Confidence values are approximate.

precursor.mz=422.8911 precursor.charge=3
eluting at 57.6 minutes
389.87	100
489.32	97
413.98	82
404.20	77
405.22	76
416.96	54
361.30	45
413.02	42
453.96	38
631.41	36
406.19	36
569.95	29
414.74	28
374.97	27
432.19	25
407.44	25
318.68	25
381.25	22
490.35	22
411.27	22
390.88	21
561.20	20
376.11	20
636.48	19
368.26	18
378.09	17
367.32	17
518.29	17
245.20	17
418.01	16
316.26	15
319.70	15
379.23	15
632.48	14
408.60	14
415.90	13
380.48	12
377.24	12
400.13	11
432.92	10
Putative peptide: GAFQNLFQSVR (confident)
Calculated mass: 1265.6517 Da | Mass error: -0.2 ppm | Matched intensity: 48% | Cleavages seen: 6 of 10 | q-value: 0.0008 | Source protein: Androgen receptor (AR, P10275) | Organism: Homo sapiens | Precursor neutral mass: 1265.651 Da
Ions assigned: 316.26 b6++; 318.68 y5++; 361.30 y3; 389.87 b7++; 404.20 b4; 416.96 precursor-H2O+++; 453.96 b8++; 489.32 y4; 490.35 y4 iso1; 518.29 b5; 569.95 y9++; 631.41 b6; 632.48 b6 iso1; 636.48 y5

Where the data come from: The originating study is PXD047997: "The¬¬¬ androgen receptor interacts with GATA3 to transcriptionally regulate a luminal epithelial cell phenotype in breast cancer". Organism(s): Homo sapiens. Recorded for this sample: material: breast cancer cell line chromatin; extract: chromatin immunoprecipitation (RIME). The protease used was trypsin. Run on LTQ Orbitrap Velos, fragmented with CID. MS2 resolution: low (0.5 m/z tolerance).